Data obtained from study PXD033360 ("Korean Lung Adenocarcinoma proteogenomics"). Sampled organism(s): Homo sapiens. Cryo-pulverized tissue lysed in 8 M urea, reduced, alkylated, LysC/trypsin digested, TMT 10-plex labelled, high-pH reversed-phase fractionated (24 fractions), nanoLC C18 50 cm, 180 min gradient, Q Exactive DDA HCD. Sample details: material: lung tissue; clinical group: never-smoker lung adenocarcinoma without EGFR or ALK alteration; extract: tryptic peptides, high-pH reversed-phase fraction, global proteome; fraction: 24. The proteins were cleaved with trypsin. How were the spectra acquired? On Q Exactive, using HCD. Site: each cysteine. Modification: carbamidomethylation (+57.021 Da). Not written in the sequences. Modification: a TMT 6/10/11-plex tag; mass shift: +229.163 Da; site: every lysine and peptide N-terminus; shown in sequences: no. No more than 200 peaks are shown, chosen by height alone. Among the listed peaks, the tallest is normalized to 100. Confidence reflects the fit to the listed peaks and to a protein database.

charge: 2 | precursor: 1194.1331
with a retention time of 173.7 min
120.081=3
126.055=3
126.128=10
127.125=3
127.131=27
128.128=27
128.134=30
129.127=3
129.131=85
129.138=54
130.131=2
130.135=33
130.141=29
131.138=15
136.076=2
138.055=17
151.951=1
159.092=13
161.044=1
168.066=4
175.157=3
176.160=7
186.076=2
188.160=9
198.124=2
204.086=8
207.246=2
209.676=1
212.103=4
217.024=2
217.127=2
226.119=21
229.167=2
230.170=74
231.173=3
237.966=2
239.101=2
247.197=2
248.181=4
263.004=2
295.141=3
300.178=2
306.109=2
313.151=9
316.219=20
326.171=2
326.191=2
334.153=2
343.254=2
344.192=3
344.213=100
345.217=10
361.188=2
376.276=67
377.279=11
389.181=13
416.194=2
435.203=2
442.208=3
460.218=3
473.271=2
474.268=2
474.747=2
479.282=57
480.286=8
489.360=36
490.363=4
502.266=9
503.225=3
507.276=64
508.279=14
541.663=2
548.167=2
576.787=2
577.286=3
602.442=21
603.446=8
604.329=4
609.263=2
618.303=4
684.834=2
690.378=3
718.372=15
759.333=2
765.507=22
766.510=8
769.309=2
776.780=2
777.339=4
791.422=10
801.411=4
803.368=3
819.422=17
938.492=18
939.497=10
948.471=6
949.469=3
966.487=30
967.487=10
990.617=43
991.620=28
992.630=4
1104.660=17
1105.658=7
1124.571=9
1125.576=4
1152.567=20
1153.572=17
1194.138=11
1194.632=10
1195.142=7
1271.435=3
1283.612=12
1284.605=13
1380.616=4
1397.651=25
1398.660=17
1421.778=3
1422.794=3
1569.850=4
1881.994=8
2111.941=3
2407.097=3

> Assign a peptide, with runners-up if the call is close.
1) NYPNTFWMNPQYLIK (99%)

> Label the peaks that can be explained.
120.08: immonium F
126.13: reporter
127.13: reporter
127.13: reporter
128.13: reporter
128.13: reporter
129.13: reporter
129.13: reporter
129.14: reporter
130.13: reporter
130.14: reporter
130.14: reporter
131.14: reporter
136.08: immonium Y
159.09: immonium W
198.12: PQ-CO internal
212.10: PN internal
226.12: PQ internal
230.17: cleaved tag
231.17: cleaved tag+i
295.14: PNT-H2O internal
313.15: PNT internal
316.22: a1
334.15: FW internal
344.21: b1
345.22: b1+i
376.28: y1
377.28: y1+i
389.18: PQY internal
435.20: TFW internal
460.22: PNTF internal
479.28: a2
480.29: a2+i
489.36: y2
490.36: y2+i
502.27: PQYL internal
503.23: NPQY internal
507.28: b2
508.28: b2+i
602.44: y3
603.45: y3+i
604.33: b3
690.38: a4
718.37: b4
765.51: y4
766.51: y4+i
777.34: PNTFWM internal
791.42: a5
801.41: b5-H2O
819.42: b5
938.49: a6
939.50: a6+i
948.47: b6-H2O
949.47: b6-H2O+i
966.49: b6
967.49: b6+i
990.62: y6
991.62: y6+i
992.63: y6+2i
1104.66: y7
1105.66: y7+i
1124.57: a7
1125.58: a7+i
1152.57: b7
1153.57: b7+i
1194.14: parent(2+)
1194.63: parent(2+)+i
1195.14: parent(2+)+2i
1283.61: b8
1284.61: b8+i
1380.62: b9-NH3
1397.65: b9
1398.66: b9+i
1421.78: y9
1422.79: y9+i